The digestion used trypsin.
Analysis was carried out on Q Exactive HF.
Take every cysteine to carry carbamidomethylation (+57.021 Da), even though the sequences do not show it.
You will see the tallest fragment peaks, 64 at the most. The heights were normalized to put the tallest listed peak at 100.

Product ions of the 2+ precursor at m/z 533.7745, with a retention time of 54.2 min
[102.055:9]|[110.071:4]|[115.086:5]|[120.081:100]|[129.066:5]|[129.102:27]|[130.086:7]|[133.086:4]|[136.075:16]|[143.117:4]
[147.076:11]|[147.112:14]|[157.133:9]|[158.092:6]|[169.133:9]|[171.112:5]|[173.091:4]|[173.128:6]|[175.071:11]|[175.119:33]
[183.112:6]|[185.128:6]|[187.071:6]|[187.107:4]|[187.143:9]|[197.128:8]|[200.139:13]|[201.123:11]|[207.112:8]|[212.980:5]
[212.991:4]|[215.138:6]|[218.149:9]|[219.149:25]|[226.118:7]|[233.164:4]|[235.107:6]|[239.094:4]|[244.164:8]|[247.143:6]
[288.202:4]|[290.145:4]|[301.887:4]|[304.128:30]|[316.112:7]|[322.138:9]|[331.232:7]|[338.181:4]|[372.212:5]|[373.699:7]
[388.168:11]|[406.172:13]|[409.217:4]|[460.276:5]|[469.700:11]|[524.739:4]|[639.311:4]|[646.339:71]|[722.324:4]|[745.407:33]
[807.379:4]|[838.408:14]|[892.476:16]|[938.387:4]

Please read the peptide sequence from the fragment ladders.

The uncharged mass of the precursor at m/z 533.7745 (2+) is 1065.534 Da.

y ladder as read from the C-terminus, with water plus a proton (19.018) as the base:
y1 147.112: +128.094 = K
y2 218.149: +71.037 = A
y3 331.232: +113.083 = L/I
y4 460.276: +129.044 = E
y(n) 646.339: +186.063 = a gap that could be W, or A + D, or E + G
y(n) 745.407: +99.068 = V
y(n) 892.476: +147.069 = F
Final y -> MH+: 174.07 = perhaps S + S

b series | from N-terminus | start H+ (1.007):
b2 175.071: +174.064 = perhaps S + S
b3 322.138: +147.067 = F

Sequence with mass gaps: [174.064 Da]FV[186.063 Da]ELAK. Leu and Ile weigh the same, so both are written L.

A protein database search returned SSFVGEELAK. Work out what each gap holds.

The gap of 174.064 is SS, calculated 174.064.
The gap of 186.063 is GE, calculated 186.064.
The whole peptide comes to 1065.534 Da, against 1065.534 measured.

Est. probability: 99%
Explained peaks: 102.055 is E immonium | 120.081 is F immonium | 129.102 is y1-H2O | 130.086 is y1-NH3 | 147.076 is a2 | 147.112 is y1 | 157.133 is int LA-CO | 175.071 is b2 | 185.128 is int LA | 187.071 is int GE | 200.139 is y2-H2O | 201.123 is y2-NH3 | 207.112 is int SF-CO | 218.149 is y2 | 219.149 is int FV-CO | 235.107 is int SF | 247.143 is int FV | 304.128 is b3-H2O | 316.112 is int GEE | 322.138 is b3 | 331.232 is y3 | 460.276 is y4 | 646.339 is y6 | 745.407 is y7 | 892.476 is y8